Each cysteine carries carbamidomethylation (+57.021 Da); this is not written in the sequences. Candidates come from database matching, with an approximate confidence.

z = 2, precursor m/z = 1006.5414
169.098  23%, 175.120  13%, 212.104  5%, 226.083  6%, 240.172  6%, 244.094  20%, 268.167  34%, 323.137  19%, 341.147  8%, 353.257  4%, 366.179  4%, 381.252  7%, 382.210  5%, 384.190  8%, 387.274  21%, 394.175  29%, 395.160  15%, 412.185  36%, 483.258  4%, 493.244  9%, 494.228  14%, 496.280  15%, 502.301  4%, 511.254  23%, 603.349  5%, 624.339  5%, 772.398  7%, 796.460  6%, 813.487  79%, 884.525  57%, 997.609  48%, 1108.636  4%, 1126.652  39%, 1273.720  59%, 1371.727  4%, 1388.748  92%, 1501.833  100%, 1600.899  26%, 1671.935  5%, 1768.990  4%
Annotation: 175.120 is y1, 387.274 is y3, 502.301 is y4, 603.349 is y5, 813.487 is y7, 884.525 is y8, 997.609 is y9, 1126.652 is y10, 1273.720 is y11, 1388.748 is y12, 1501.833 is y13, 1600.899 is y14, 1671.935 is y15, 1768.990 is y16, 244.094 is b2, 341.147 is b3, 412.185 is b4, 511.254 is b5, 624.339 is b6, 796.460 is y7-NH3, 1108.636 is y10-H2O, 1371.727 is y12-NH3, 226.083 is b2-H2O, 323.137 is b3-H2O, 394.175 is b4-H2O, 395.160 is b4-NH3, 493.244 is b5-H2O, 494.228 is b5-NH3, 384.190 is a4, 483.258 is a5, 169.098 is int PA, 212.104 is int NP, 268.167 is int PAV, 381.252 is int PAVI, 382.210 is int NPAV, 496.280 is int PAVID
Proposed peptides:
1. ENPAVIDFELAPITDLVR (almost certain)
Molecular formula: C91H146N22O29
Error: +2.8 ppm
Backbone bonds with an ion: 14 of 17
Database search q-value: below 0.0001
From protein: Complement component C6 (C6, A0A6J2DYP0)
Observed mass: 2011.068 Da
Stretches of unproven order: E1-N2, P12-I13, L16-V17

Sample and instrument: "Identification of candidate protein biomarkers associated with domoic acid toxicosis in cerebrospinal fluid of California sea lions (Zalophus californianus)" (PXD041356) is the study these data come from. This one is from Zalophus californianus. Sample details: material: cerebrospinal fluid; setting: stranded animals in rehabilitation, collected post-mortem. Enzyme used for proteolysis: trypsin. Instrument for these spectra: Orbitrap Fusion Lumos.